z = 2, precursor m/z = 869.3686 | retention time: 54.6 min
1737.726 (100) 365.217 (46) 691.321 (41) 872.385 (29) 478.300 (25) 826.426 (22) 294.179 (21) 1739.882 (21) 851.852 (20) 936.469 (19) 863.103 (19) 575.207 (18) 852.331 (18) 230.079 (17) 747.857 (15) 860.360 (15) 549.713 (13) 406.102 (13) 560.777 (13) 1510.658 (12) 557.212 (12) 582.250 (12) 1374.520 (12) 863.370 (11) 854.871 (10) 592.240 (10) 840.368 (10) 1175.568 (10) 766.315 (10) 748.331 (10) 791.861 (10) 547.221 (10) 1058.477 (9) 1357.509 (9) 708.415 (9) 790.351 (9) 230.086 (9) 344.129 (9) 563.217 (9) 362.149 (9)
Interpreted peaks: 294.18 y2 +FK, 365.22 y3 +A, 478.30 y4 +I, 936.47 y8, 860.36 p-H2O++, 1737.73 p
Peptide: NNNDDNDDDDIIAFK - 90%
Modifications: none
Elemental formula: C70H104N20O32
Monoisotopic mass: 1736.7126 Da
Share of listed intensity explained: 32%
Bonds covered: 4 of 14
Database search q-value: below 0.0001
Taxon: Flavobacterium johnsoniae
Residues the ladder does not order: N1-D7, D8-I11, F14-K15

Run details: Organism(s): Flavobacterium johnsoniae. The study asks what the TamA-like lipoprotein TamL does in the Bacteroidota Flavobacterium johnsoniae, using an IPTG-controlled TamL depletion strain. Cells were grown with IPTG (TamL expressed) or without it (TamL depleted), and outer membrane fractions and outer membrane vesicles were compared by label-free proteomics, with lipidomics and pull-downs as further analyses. Sample conditions: medium: CYE medium. Digestion enzyme: trypsin. The instrument used was timsTOF Pro.